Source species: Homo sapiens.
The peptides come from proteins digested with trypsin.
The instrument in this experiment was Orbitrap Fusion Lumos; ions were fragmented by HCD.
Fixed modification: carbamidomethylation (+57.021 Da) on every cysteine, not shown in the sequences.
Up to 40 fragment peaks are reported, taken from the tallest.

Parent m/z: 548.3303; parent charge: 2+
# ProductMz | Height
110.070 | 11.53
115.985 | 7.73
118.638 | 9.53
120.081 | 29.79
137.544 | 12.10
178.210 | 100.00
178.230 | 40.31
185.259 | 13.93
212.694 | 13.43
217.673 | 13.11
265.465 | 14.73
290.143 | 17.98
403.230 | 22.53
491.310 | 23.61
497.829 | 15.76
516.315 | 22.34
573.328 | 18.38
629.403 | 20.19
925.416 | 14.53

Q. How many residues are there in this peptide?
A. It contains 8 residues.

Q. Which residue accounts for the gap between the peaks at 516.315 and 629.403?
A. They sit 113.088 apart, and that matches leucine or isoleucine (L/I) (residue mass 113.084).

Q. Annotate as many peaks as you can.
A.
- y2, 290.143
- y3, 403.230
- y4, 516.315
- y5, 629.403

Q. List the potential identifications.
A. [-17.0265]-QLK[+114.0429]LLLDR, 0.99

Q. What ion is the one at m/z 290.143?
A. m/z 290.143 is due to y2, that is, the last 2 residues (DR), charge 1+.

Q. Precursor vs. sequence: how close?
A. Error in ppm: +1.1 (calculated m/z 548.3297).